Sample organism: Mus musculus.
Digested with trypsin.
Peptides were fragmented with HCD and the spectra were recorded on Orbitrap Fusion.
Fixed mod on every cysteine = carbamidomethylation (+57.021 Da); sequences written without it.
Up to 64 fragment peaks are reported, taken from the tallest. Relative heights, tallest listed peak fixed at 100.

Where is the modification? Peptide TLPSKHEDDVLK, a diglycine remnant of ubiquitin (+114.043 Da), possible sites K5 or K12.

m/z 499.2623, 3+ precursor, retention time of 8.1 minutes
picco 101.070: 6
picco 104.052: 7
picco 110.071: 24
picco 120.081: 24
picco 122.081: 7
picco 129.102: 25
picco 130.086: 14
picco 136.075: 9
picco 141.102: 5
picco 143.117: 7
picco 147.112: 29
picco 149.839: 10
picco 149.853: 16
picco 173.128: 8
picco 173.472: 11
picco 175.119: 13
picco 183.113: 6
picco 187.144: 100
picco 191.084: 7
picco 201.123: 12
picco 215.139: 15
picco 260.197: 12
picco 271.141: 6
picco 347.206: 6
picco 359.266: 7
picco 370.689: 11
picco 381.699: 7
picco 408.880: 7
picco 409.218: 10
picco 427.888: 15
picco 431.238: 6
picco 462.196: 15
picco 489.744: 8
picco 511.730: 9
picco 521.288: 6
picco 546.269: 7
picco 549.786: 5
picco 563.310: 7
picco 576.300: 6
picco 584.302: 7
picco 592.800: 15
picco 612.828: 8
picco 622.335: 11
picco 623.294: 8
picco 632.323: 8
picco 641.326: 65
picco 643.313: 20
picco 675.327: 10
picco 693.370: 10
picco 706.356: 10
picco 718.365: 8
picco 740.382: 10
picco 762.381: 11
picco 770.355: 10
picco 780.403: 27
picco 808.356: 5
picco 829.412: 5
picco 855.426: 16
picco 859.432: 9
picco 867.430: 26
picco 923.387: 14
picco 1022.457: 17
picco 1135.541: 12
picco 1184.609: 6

y1 at 147.112, y2 at 260.197 and y7 at 855.426 can be explained by K5 but not by K12. The residue carrying it is K5: TLPSK(gg)HEDDVLK.

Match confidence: 0.99
Assigned peaks:
- 110.07: immonium H
- 129.10: y1-H2O
- 130.09: y1-NH3
- 147.11: y1
- 187.14: a2
- 215.14: b2
- 260.20: y2
- 359.27: y3
- 427.89: y10+++
- 592.80: y9++
- 632.32: y10-H2O++
- 641.33: y10++
- 675.33: b11++
- 718.37: y6
- 808.36: internal PSK(gg)HED
- 855.43: y7
- 1184.61: y9